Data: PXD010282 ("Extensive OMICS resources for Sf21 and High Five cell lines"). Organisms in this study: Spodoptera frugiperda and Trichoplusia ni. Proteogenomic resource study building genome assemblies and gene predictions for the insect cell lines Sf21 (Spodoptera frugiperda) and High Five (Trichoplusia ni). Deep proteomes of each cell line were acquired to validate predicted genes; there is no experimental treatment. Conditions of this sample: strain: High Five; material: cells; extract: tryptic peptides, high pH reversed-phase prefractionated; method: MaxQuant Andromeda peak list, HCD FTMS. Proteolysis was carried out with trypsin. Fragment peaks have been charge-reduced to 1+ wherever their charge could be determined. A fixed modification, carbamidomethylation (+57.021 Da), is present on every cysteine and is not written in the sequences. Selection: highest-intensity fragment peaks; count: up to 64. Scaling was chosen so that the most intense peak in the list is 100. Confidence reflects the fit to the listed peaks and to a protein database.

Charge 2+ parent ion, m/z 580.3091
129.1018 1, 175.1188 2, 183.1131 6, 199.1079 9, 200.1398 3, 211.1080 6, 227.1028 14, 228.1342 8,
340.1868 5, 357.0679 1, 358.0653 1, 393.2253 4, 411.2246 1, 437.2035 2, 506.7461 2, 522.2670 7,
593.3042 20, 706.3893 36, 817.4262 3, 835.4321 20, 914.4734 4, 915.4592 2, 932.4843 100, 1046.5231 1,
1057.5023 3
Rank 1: LNPELAEFAR (85%) or INPELAEFAR (10%)
PTMs: none | Formula: C52H82N14O16 | Calculated monoisotopic mass: 1158.6033 Da | Matched intensity: 93% | Bond coverage: 8 of 9 | Measured neutral mass: 1158.604 Da
Ion assignments for the first candidate: 175.1188 [y1+], 393.2253 [y3+], 522.2670 [y4+], 593.3042 [y5+], 706.3893 [y6+], 835.4321 [y7+], 932.4843 [y8+], 1046.5231 [y9+], 228.1342 [b2+], 817.4262 [y7-H2O+], 915.4592 [y8-NH3+], 211.1080 [b2-NH3+], 437.2035 [b4-NH3+], 200.1398 [a2+], 199.1079 [internal PE-CO], 227.1028 [internal PE], 340.1868 [internal PEL], 411.2246 [internal PELA]